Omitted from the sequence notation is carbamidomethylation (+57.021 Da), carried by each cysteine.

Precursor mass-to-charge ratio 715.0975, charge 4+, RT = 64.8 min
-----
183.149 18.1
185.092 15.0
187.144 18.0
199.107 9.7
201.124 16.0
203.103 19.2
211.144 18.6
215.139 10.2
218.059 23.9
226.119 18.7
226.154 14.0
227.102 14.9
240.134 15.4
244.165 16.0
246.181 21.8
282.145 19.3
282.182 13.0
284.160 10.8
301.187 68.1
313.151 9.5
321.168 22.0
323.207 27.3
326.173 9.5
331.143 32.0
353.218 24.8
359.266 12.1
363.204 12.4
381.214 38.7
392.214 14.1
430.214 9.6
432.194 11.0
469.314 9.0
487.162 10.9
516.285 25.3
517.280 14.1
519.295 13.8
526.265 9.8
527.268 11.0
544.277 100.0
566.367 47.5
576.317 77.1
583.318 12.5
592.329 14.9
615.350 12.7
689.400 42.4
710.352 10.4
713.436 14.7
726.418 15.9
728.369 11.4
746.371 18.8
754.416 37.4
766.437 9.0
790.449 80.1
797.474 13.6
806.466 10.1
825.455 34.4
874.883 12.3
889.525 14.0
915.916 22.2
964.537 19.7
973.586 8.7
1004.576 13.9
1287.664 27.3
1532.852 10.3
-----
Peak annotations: y2 +VK 246.181; y3 +L 359.266; y4 +C 519.295; y5 +G 576.317; y6 +L 689.400; y7 +T 790.449; y8 +V 889.525; y18 2+ 915.916; b2 +TT 203.103; b7 746.371; b2-H2O 185.092; b3-H2O 282.145; int(APG) 226.119; int(PLA) 282.182; int(PSV) 284.160; int(LGC) 331.143; int(PPSV) 381.214; int(GCLV) 430.214; int(TLGC) 432.194; int(PPSVY) 544.277
Ranked matches:
- TTPPSVYPLAPGCGDTTGSSVTLGCLVK, carrying a sodium ion in place of a proton (+21.982 Da) at an undetermined site (prob. 40%)
- none of these (prob. 60%)

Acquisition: Peptides were generated by digestion with trypsin. For these measurements the instrument was Q Exactive and fragmentation was done by HCD.